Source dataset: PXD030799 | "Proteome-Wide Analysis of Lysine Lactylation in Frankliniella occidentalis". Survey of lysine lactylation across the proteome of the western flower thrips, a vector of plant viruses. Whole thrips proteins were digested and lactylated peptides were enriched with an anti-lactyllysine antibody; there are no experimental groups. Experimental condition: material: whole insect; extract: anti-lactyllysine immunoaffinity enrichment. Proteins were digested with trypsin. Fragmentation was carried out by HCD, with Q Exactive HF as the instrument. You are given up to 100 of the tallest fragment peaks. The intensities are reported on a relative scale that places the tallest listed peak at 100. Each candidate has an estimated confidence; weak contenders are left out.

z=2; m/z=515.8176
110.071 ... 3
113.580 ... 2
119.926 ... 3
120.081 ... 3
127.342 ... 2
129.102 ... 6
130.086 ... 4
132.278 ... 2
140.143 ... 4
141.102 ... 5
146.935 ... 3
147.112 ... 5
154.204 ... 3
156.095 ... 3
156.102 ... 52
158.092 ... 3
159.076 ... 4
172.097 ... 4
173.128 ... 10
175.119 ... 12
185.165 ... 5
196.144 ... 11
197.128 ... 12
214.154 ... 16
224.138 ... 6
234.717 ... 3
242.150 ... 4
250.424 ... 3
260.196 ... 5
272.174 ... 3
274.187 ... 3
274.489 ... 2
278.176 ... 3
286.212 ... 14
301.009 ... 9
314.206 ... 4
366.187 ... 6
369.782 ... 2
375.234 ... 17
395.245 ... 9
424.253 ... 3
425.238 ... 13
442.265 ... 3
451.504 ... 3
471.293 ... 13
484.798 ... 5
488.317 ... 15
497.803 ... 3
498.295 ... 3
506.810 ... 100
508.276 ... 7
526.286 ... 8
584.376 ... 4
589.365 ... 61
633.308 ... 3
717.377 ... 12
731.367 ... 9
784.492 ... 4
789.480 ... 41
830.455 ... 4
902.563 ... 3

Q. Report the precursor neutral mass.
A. It comes to 1029.621 Da, via (m/z − 1.00728) × 2.

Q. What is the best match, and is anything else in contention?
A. QIK[Lactyl]TLTVR (prob. 0.90)

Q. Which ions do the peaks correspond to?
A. y1-NH3 (158.092) | y1 (175.119) | a2 (214.154) | b2-H2O (224.138) | b2 (242.150) | y2 (274.187) | internal IK[Lactyl]-CO (286.212) | internal IK[Lactyl] (314.206) | y3 (375.234) | y6++ (395.245) | b3-H2O (424.253) | b3-NH3 (425.238) | b3 (442.265) | y4-NH3 (471.293) | y4 (488.317) | p-H2O++ (506.810) | b4-NH3 (526.286) | y5 (589.365) | y6 (789.480) | y7 (902.563)

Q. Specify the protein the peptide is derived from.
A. Tropomyosin-1 (LOC113209557, A0A6J1SWT5, Frankliniella occidentalis), residues 224 to 231 (not unique: other genes encoding it, 1).

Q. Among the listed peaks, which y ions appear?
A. y1, y2, y3, y4, y5, y6 and y7.

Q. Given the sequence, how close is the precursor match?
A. The theoretical m/z is 515.8164, which gives an error of +2.3 ppm.